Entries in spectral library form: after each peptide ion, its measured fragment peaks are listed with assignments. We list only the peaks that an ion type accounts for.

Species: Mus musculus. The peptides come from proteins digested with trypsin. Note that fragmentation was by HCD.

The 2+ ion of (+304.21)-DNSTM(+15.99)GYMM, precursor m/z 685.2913
#1 [136.076, 100] <imm. Y>
#2 [150.058, 16] <y1>
#3 [281.099, 28] <y2>
#4 [305.214, 11] <tag ion>
#5 [392.246, 11] <a1>
#6 [420.241, 10] <b1>
#7 [534.284, 13] <b2>
#8 [621.317, 19] <b3>
#9 [704.353, 29] <b4-H2O>
#10 [722.365, 36] <b4>
#11 [862.423, 18] <b6-CH4SO>
#12 [869.400, 19] <b5>
#13 [926.421, 81] <b6>
#14 [1025.485, 13] <b7-CH4SO>
#15 [1061.489, 16] <a7>
#16 [1089.484, 26] <b7>
Confidence: firm

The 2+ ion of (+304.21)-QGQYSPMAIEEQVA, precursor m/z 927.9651
#1 [136.076, 11] <imm. Y>
#2 [157.134, 9] <internal-AI-CO>
#3 [185.129, 4] <internal-AI>
#4 [229.100, 11] <internal-PM>
#5 [240.098, 8] <internal-EQ-H2O>
#6 [241.082, 22] <internal-EE-H2O>
#7 [243.134, 10] <internal-IE>
#8 [258.109, 11] <internal-EQ>
#9 [259.092, 7] <internal-EE>
#10 [300.138, 27] <internal-PMA>
#11 [305.214, 4] <tag ion>
#12 [369.140, 7] <internal-EEQ-H2O>
#13 [372.177, 5] <internal-IEE>
#14 [387.151, 7] <internal-EEQ>
#15 [433.274, 13] <b1>
#16 [443.213, 3] <internal-AIEE>
#17 [490.294, 5] <b2>
#18 [542.263, 6] <internal-PMAIE>
#19 [618.353, 32] <b3>
#20 [671.306, 4] <internal-PMAIEE>
#21 [753.421, 7] <a4>
#22 [781.414, 33] <b4>
#23 [840.456, 6] <a5>
#24 [850.437, 24] <b5-H2O>
#25 [868.448, 100] <b5>
#26 [1068.546, 6] <a7>
#27 [1096.541, 32] <b7>
#28 [1139.583, 6] <a8>
#29 [1167.577, 64] <b8>
#30 [1280.663, 36] <b9>
#31 [1409.708, 7] <b10>
#32 [1538.753, 8] <b11>
Confidence: firm